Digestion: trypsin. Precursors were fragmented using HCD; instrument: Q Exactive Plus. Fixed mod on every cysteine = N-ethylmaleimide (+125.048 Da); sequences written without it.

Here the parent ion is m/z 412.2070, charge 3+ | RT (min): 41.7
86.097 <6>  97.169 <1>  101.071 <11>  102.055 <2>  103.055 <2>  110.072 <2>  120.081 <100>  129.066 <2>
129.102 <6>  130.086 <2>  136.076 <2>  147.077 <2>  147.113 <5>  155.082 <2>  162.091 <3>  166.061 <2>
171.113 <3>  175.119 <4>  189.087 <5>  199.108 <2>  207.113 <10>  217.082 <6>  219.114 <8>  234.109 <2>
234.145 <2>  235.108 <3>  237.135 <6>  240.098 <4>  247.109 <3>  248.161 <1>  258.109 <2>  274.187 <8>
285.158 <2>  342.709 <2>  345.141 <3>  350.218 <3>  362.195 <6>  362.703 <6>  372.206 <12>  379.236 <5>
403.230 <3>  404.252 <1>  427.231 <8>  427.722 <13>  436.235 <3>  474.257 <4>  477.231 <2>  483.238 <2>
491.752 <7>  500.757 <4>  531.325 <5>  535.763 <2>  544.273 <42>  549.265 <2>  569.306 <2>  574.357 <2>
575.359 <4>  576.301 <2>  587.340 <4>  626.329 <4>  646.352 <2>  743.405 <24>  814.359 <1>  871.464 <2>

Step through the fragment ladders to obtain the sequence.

The neutral mass of the precursor (m/z 412.2070, 3+) is 1233.599 Da.

Here is the y series, read from the C-terminus and starting from water plus a proton (19.018):
y1 175.119: +156.101 = R
y2 274.187: +99.068 = V
y3 403.230: +129.043 = E
y4 531.325: +128.095 = K
y5 646.352: +115.027 = D
y6 743.405: +97.053 = P
y7 871.464: +128.059 = Q
Interval from the last y ion to the full peptide (MH+): 363.14 = an unread stretch

The steps fix (363.14 Da)QPDKEVR, where a mass stands for residues that they leave open.

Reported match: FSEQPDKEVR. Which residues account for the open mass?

FSE accounts for the 363.14 gap (calc. 363.143).
Calculated mass 1233.599 Da; observed 1233.599 Da.

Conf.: 0.99
Explained peaks:
175.119	y1
274.187	y2
403.230	y3
531.325	y4
646.352	y5
743.405	y6
372.206	y6++
871.464	y7
436.235	y7++
500.757	y8++
544.273	y9++
235.108	b2
427.231	y7-H2O++
427.722	y7-NH3++
491.752	y8-H2O++
535.763	y9-NH3++
207.113	a2
189.087	internal SE-CO
217.082	internal SE
240.098	internal EQ-H2O
258.109	internal EQ
345.141	internal SEQ
101.071	imm. Q
102.055	imm. E
120.081	imm. F